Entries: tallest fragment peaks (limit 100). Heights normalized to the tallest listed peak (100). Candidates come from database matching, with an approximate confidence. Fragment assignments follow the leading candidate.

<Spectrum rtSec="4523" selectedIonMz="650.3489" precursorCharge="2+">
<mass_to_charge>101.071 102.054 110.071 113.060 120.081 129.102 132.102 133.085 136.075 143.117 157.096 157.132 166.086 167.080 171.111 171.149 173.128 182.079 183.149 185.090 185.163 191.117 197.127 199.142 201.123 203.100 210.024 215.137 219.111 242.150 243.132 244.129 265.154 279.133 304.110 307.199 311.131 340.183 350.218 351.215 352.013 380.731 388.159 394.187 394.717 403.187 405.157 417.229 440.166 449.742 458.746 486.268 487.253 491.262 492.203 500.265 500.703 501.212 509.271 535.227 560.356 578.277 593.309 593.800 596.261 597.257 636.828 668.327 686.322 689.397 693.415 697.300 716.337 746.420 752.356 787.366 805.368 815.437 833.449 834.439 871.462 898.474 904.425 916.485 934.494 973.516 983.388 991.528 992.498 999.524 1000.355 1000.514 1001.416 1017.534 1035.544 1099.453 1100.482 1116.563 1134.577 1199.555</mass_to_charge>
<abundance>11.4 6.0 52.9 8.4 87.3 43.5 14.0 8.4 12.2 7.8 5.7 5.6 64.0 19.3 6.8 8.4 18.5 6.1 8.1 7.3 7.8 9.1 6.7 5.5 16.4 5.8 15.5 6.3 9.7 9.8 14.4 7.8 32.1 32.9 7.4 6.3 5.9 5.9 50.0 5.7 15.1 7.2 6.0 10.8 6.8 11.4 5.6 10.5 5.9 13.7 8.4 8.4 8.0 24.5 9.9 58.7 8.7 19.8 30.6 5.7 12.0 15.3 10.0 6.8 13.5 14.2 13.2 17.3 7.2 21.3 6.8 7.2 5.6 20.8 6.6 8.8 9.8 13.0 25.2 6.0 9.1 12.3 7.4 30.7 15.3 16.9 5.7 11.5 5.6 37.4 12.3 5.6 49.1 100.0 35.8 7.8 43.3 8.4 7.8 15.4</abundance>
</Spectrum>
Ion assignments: 166.086: y1; 265.154: y2; 350.218: b3; 560.356: b5; 689.397: b6; 746.420: b7; 833.449: b8; 417.229: b8++; 934.494: b9; 1035.544: b10; 815.437: b8-H2O; 916.485: b9-H2O; 458.746: b9-H2O++; 1017.534: b10-H2O; 509.271: b10-H2O++; 185.163: a2; 340.183: internal PIE; 102.054: imm(E); 110.071: imm(H); 120.081: imm(F)
Peptide: LVHPIEGSTTVF, 0.99
Modifications: none
Calculated mass: 1298.6871 Da
Explained intensity: 39%
Cleavages seen: 8 of 11
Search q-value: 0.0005
Protein match: Fatty acid synthase (FASN, P49327)
Location: 2246-2257
Protein's organism: Homo sapiens
Order not fixed by the main ion series: L1-H3, P4-I5

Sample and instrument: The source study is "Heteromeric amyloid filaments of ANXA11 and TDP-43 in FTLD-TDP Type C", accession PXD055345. Source species: Homo sapiens. Recorded for this sample: material: prefrontal cortex, sarkosyl-insoluble filament extract; clinical group: FTLD-TDP type C; extract: sarkosyl-insoluble, chymotrypsin digest; fraction: 4. Peptides were produced with chymotrypsin as the protease. The measurements used Q Exactive Plus as the mass spectrometer and HCD for fragmentation.